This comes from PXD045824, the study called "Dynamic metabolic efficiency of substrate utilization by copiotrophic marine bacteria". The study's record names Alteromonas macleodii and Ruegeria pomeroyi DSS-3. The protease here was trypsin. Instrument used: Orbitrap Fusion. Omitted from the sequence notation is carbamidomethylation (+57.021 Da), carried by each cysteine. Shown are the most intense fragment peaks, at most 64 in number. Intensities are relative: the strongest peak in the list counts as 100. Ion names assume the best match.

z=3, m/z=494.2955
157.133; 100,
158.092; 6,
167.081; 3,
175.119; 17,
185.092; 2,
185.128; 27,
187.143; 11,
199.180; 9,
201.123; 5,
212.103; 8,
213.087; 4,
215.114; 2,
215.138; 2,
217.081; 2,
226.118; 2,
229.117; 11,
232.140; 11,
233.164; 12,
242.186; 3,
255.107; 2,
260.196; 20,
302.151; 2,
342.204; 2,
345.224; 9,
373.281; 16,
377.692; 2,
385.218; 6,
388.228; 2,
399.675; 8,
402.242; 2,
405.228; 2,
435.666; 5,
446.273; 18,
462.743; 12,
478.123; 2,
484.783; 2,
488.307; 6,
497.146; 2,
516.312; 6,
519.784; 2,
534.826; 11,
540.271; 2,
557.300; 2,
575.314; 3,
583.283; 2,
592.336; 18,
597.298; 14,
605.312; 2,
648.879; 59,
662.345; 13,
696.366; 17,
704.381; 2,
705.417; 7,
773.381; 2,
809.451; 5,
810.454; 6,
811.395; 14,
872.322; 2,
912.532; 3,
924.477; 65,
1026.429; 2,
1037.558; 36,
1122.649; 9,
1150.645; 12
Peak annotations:
260.196: y2
373.281: y3
187.143: y3++
488.307: y4
912.532: y8
534.826: y9++
592.336: y10++
648.879: y11++
705.417: y12++
185.128: b2
242.186: y2-H2O
157.133: a2
185.092: PD-CO internal
201.123: LD-CO internal
213.087: PD internal
229.117: LD internal
342.204: LLD internal
385.218: LDR internal
Sequences that fit:
1) ALLDRPDVIDLLK, probability 0.99
PTMs: none | Elemental formula: C67H117N17O20 | Calculated mass: 1479.8661 Da | Bond coverage: 8 of 12 | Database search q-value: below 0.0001 | Source protein: Hint domain-containing protein (SPO2693, Q5LQ03) | Location: 318-330 | Taxon: Ruegeria pomeroyi | Precursor neutral mass: 1479.865 Da